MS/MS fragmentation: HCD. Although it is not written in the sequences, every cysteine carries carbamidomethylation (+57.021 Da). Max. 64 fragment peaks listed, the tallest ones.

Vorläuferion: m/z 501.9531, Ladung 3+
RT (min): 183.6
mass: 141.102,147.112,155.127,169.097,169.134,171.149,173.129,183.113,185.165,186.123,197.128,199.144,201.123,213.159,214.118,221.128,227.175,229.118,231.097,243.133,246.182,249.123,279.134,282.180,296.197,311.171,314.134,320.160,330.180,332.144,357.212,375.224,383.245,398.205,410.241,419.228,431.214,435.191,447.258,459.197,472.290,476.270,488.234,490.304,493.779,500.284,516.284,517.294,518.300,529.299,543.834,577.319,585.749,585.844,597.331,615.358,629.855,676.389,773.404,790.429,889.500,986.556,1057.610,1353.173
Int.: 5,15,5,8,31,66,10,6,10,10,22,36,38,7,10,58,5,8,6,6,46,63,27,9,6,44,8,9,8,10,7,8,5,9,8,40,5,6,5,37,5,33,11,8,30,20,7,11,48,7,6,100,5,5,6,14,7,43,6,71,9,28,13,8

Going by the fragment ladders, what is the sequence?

Since the precursor at m/z 501.9531 has charge 3+, its neutral mass is 1502.837 Da.

Starting from water plus a proton (19.018), the y series reads from the C-terminus:
y1 147.112: +128.094 = K
y2 246.182: +99.070 = V
y3 375.224: +129.042 = E
y4 476.270: +101.046 = T
y5 577.319: +101.049 = T
y6 676.389: +99.070 = V
y7 790.429: +114.040 = N
y8 889.500: +99.071 = V
y9 986.556: +97.056 = P
The gap from the last y ion to the whole peptide (MH+) is 517.29, which corresponds to a stretch of undetermined residues

The b series goes from the N-terminus, and its starting value is a proton (1.007):
b2 199.144: +198.137 = a gap consistent with V + V
b4 447.258: +248.114 = a gap (could be F + T, in either order)
b5 518.300: +71.042 = A
b6 615.358: +97.058 = P

Reading, N- to C-terminus: {198.137}{248.114}APVNVTTEVK (unresolved stretches are given as masses).

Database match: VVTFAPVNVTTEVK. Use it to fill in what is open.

198.137: VV, 198.137 by calculation
248.114: TF, 248.116 by calculation
Its calculated mass is 1502.834 Da, and the precursor gives 1502.837.

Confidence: 0.99
Assigned peaks: 141.102 -> internal AP-CO; 147.112 -> y1; 169.097 -> internal AP; 169.134 -> internal PV-CO; 171.149 -> a2; 173.129 -> internal VT-CO; 183.113 -> internal VT-H2O; 186.123 -> internal VN-CO; 197.128 -> internal PV; 199.144 -> b2; 201.123 -> internal VT; 214.118 -> internal VN; 221.128 -> internal TF-CO; 229.118 -> internal EV; 231.097 -> internal TE; 246.182 -> y2; 249.123 -> internal TF; 282.180 -> b3-H2O; 311.171 -> internal PVN; 314.134 -> internal TTE-H2O; 320.160 -> internal TFA; 330.180 -> y6-NH3^2; 332.144 -> internal TTE; 357.212 -> y3-H2O; 375.224 -> y3; 410.241 -> internal PVNV; 419.228 -> internal VTFA; 431.214 -> internal VTTE; 447.258 -> b4; 476.270 -> y4; 490.304 -> a5; 493.779 -> y9^2; 500.284 -> b5-H2O; 518.300 -> b5; 529.299 -> y10^2; 577.319 -> y5; 597.331 -> b6-H2O; 615.358 -> b6; 676.389 -> y6; 773.404 -> y7-NH3; 790.429 -> y7; 889.500 -> y8; 986.556 -> y9